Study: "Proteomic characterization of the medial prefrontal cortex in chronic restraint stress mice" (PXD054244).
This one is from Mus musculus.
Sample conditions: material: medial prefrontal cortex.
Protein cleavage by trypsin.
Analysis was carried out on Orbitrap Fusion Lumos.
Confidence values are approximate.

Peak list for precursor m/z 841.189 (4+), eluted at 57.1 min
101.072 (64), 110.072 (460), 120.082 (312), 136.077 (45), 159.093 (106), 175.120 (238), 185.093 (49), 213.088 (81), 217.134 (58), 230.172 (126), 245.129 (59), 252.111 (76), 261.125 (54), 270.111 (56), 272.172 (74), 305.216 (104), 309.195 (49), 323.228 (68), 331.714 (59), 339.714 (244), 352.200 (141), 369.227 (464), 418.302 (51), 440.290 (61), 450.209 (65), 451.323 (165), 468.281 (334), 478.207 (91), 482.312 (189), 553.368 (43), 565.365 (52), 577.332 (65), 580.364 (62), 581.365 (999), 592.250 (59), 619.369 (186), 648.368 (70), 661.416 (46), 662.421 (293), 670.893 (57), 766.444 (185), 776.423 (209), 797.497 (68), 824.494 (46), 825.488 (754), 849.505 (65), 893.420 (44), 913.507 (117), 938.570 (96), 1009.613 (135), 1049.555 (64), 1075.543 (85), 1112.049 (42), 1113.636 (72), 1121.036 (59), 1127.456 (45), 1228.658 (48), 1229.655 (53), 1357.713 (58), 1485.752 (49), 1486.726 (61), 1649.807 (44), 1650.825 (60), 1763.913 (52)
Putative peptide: (tmtpro)-YLPFLALPDGAHNYQEDTVFFHLPPR (prob. 99%)
Mods: a TMTpro tag on the N-terminus
Formula: C154[13C]7H230N36[15N]2O41
Monoisotopic mass: 3360.7256 Da
Matched intensity: 70%
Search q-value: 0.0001
Source protein: Late secretory pathway protein AVL9 homolog (Avl9, Q80U56)
Residues the ladder does not order: P3-F4, L7-Y14, T18-V19
Ion assignments: 581.365 -> b2 | 825.488 -> b4 | 369.227 -> y3 | 110.072 -> imm H | 468.281 -> b1 | 120.082 -> imm F | 175.120 -> y1 | 482.312 -> y4 | 619.369 -> y5 | 766.444 -> y6 | 352.200 -> y3-NH3 | 1009.613 -> b6 | 913.507 -> y7 | 305.216 -> intact tag | 938.570 -> b5 | 478.207 -> internal PDGAH | 213.088 -> internal PD | 252.111 -> internal HN | 272.172 -> y2 | 1113.636 -> y9 | 797.497 -> a4 | 101.072 -> imm Q | 440.290 -> a1 | 592.250 -> internal PDGAHN | 245.129 -> internal PF | 217.134 -> internal PF-CO | 1357.713 -> y11 | 270.111 -> internal PDG | 1229.655 -> y10 isotope | 1485.752 -> y12 | 185.093 -> internal PD-CO | 1228.658 -> y10 | 136.077 -> imm Y | 553.368 -> a2